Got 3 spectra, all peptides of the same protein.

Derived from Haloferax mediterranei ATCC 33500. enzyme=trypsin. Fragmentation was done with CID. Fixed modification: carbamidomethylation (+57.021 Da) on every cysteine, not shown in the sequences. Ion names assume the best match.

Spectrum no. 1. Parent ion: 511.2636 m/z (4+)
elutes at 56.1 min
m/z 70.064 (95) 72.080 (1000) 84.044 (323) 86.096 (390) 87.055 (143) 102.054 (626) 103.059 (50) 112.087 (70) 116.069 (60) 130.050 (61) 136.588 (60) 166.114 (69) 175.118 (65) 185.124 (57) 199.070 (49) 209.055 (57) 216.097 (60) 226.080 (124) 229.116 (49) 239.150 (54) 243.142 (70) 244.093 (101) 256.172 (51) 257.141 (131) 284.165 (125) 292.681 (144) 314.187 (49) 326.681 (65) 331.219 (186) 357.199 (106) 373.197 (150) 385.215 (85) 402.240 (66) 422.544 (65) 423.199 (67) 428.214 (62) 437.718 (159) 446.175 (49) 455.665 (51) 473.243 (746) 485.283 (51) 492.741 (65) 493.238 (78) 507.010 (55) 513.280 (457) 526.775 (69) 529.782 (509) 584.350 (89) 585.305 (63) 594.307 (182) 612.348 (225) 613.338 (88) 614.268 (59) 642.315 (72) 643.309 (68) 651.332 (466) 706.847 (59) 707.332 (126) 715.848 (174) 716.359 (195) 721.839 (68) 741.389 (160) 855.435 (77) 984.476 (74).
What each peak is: V immonium at 72.080; E-H2O immonium at 84.044; L/I immonium at 86.096; N immonium at 87.055; E immonium at 102.054; E immonium isotope at 103.059; R-NH3 immonium at 112.087; y2²⁺ at 166.114; y1 at 175.118; internal-EN-CO at 216.097; internal-VE at 229.116; b2-NH3 at 239.150; internal-EN at 244.093; b2 at 256.172; b4²⁺ at 257.141; y2-NH3 at 314.187; y2 at 331.219; y6²⁺ at 373.197; b3 at 385.215; b7²⁺ at 428.214; y7²⁺ at 437.718; y8²⁺ at 473.243; a4 at 485.283; b8²⁺ at 492.741; b8²⁺ isotope at 493.238; precursor-NH3⁴⁺ at 507.010; b4 at 513.280; y9²⁺ at 529.782; a5 at 584.350; y10-H2O²⁺ at 585.305; y10²⁺ at 594.307; b5 at 612.348; y11-H2O²⁺ at 642.315; y11²⁺ at 651.332; y12-H2O²⁺ at 706.847; y12-NH3²⁺ at 707.332; y12²⁺ at 715.848; b6 at 741.389; b7 at 855.435; b8 at 984.476
Candidate: VREQVENELAELEGDRR
Confidence in the match: 99%

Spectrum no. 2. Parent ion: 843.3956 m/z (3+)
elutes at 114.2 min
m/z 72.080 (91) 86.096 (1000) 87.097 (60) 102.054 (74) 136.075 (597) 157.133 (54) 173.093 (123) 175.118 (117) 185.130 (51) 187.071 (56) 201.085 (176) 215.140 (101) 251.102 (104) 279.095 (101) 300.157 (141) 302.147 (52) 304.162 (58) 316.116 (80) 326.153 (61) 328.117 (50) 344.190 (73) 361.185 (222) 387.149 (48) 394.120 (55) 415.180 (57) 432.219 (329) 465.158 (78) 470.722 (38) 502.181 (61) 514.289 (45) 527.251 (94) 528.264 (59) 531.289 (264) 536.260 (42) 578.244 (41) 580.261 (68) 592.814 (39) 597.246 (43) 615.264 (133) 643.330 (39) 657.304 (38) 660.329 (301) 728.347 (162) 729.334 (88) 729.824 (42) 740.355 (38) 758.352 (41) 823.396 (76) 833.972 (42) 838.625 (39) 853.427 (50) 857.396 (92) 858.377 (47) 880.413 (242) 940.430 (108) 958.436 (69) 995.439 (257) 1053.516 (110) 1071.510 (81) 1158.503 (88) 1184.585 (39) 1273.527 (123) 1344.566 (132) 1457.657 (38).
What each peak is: V immonium at 72.080; L/I immonium at 86.096; E immonium at 102.054; Y immonium at 136.075; internal-LA-CO at 157.133; a2 at 173.093; y1 at 175.118; internal-LA at 185.130; internal-DA at 187.071; b2 at 201.085; internal-TI at 215.140; internal-DY-CO at 251.102; internal-DY at 279.095; internal-ADL at 300.157; y2 at 304.162; b3 at 316.116; y3 at 361.185; b4 at 387.149; internal-DADL at 415.180; y4 at 432.219; internal-ADYD at 465.158; b5 at 502.181; y5 at 531.289; b6-H2O at 597.246; b6 at 615.264; y6 at 660.329; b7 at 728.347; y13²⁺ at 729.334; y7 at 823.396; b8 at 857.396; y8 at 880.413; b9-H2O at 940.430; b9 at 958.436; y9 at 995.439; b10-H2O at 1053.516; b10 at 1071.510; y10 at 1158.503; b11 at 1184.585; y11 at 1273.527; y12 at 1344.566; y13 at 1457.657
Candidate: AEDADLLETILADYDGYEVAGER
Confidence in the match: 99%

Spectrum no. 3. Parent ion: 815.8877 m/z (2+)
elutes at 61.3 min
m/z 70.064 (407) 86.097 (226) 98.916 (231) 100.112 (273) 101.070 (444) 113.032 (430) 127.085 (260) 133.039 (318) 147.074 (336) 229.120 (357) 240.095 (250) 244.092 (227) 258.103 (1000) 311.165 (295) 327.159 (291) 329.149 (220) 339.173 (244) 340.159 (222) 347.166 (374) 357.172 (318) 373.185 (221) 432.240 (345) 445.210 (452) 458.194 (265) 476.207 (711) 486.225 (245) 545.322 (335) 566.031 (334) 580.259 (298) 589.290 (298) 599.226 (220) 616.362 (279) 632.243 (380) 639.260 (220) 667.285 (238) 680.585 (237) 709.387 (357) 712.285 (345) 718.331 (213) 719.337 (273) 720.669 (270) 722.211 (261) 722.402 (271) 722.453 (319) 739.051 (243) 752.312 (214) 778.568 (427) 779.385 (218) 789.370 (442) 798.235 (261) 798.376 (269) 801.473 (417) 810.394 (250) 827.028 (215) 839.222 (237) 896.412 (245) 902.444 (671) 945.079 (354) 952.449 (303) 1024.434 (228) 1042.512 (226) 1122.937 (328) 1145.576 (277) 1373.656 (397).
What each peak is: L/I immonium at 86.097; Q immonium at 101.070; b2-H2O at 240.095; b2 at 258.103; y3-H2O at 329.149; y3 at 347.166; b3 at 357.172; y4-H2O at 458.194; y4 at 476.207; b4 at 486.225; y5 at 589.290; b6-NH3 at 712.285; y6 at 718.331; y7 at 789.370; b8-NH3 at 896.412; y8 at 902.444; b9-H2O at 1024.434; y12 at 1373.656
Candidate: EQVENELAELEGDR
Confidence in the match: 99%

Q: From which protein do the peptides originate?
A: A-type ATP synthase subunit E (atpE, I3R1C8).

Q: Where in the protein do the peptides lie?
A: VREQVENELAELEGDRR (85-101), EQVENELAELEGDR (87-100), AEDADLLETILADYDGYEVAGER (128-150).

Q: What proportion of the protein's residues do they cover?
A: 40 of its 194 residues (21%).